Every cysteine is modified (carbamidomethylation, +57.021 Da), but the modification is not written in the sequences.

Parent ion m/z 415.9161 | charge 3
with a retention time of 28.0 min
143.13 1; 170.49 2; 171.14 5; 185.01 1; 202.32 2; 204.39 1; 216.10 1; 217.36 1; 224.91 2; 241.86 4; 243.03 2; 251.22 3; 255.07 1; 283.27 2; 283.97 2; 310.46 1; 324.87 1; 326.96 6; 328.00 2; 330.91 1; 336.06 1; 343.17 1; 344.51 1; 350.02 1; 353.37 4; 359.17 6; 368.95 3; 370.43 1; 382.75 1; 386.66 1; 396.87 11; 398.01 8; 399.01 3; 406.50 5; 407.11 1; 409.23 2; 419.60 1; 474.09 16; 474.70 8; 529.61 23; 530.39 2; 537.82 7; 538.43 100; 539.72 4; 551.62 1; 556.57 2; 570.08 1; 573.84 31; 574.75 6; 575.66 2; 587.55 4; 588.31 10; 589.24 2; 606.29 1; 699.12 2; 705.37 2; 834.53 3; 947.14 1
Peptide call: VAQIEVVRFGK, high, 99%
Modified residues: none | Calculated monoisotopic mass: 1244.7241 Da | Cleavages seen: 5 of 10 | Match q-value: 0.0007 | Protein's organism: Trichococcus patagoniensis | Precursor neutral mass: 1244.726 Da
Ion assignments: 171.14 b(2); 474.09 y(8) 2+; 529.61 y(9)-H2O 2+; 538.43 y(9) 2+; 573.84 y(10) 2+; 705.37 y(6); 834.53 y(7)

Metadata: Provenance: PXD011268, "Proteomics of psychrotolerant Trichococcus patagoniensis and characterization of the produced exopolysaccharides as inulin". In terms of species, the sample is from Trichococcus patagoniensis. Sample conditions: strain: DSM 18806T; material: cells; treatment: growth at 30 °C; extract: French press lysate, in-gel tryptic digest; fraction: gel slice d. Proteins were digested with trypsin. Recorded with CID fragmentation (instrument: LTQ Orbitrap). Fragment tolerance: 0.5 m/z.